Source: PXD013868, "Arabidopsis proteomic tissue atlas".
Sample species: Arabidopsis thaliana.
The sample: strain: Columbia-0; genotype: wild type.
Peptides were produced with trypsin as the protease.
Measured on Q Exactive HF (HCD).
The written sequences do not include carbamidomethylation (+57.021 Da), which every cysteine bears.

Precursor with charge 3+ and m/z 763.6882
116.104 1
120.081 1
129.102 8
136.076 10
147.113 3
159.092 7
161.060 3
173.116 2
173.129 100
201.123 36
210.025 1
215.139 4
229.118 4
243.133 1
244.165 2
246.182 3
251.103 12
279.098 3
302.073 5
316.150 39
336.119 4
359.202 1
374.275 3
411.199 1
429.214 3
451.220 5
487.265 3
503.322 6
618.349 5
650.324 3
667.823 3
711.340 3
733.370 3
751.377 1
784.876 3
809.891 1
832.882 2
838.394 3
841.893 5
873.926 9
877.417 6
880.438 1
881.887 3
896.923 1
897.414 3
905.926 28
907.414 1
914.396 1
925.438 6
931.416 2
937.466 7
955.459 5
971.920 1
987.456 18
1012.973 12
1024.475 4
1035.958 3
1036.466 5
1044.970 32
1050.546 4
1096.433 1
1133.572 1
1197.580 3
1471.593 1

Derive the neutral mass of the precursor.
2288.043 Da. Working: subtract the proton mass 1.00728 from the m/z, then multiply by 3.

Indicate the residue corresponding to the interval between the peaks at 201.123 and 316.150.
Gap 115.027: aspartate (D), residue mass 115.027.

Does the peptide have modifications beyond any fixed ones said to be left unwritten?
Yes. Modification(s): oxidation on M11.

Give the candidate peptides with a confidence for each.
SLDYGANFSHM(ox)LGFDDEKVK (high)

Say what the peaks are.
imm(F) (120.08) | y1-18 (129.10) | imm(Y) (136.08) | y1 (147.11) | a2 (173.13) | b2 (201.12) | int(LD) (229.12) | y2 (246.18) | int(DY-28) (251.10) | int(DY) (279.10) | b3 (316.15) | int(DYG) (336.12) | y3 (374.28) | y4 (503.32) | y5 (618.35) | y11^2+ (667.82) | y12^2+ (711.34) | y6 (733.37) | y13^2+ (784.88) | y14-64^2+ (809.89) | y14-18^2+ (832.88) | y14^2+ (841.89) | y16-64^2+ (873.93) | y15^2+ (877.42) | y7 (880.44) | y16-18^2+ (896.92) | y16-17^2+ (897.41) | y16^2+ (905.93) | y8 (937.47) | y17-64^2+ (955.46) | y17^2+ (987.46) | y18-64^2+ (1012.97) | y18-18^2+ (1035.96) | y18-17^2+ (1036.47) | y18^2+ (1044.97) | y9 (1050.55) | y10 (1197.58)
Likely also present: ELWVDCDKGYVSSTYQSPR (3+, m/z 764.02): b2 (243.13) | y3 (359.20) | b3 (429.21) | y4 (487.27) | y5 (650.32) | y6 (751.38) | y8 (925.44)